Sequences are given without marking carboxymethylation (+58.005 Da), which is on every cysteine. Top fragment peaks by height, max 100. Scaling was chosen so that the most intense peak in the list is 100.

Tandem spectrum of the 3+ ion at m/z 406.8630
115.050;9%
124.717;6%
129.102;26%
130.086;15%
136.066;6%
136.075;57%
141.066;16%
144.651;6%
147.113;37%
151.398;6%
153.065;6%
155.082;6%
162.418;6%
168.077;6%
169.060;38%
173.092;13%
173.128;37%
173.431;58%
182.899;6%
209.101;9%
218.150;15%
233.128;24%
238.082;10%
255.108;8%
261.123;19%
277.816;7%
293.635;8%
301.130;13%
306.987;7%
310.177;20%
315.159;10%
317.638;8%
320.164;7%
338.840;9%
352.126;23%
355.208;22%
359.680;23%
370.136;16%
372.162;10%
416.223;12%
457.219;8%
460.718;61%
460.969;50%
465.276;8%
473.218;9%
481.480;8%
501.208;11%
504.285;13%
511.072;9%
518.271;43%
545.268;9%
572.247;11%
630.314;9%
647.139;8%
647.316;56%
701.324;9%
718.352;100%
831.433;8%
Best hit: EGGGSLAEYHAK (confidence 0.99)
Modifications: none | Elemental formula: C52H79N15O19 | Mass error: -0.4 ppm | Explained intensity: 49% | Bonds covered: 8 of 11 | Protein match: Apolipoprotein A-I (APOA1, P15497) | Location: 206-217 | Neutral mass: 1217.567 Da | Residues the ladder does not order: G2-S5
Explained peaks:
115.05,internal-GG
129.10,y1-18
130.09,y1-17
136.08,immonium Y
147.11,y1
169.06,b2-18
209.10,internal-HA
218.15,y2
301.13,internal-YH
315.16,y5-18^2+
355.21,y3
359.68,y6^2+
370.14,b5-18
416.22,y7^2+
501.21,internal-AEYH
518.27,y4
545.27,y11^2+
647.32,y5
718.35,y6
831.43,y7

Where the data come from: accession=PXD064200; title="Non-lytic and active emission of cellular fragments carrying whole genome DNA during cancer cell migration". Organism of origin: Mus musculus. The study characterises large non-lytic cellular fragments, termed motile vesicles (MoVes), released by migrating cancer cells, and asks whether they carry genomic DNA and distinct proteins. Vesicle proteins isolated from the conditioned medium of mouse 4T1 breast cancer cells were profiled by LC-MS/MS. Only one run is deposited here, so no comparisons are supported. Digestion was done with trypsin. What were the spectra measured on? Orbitrap Fusion.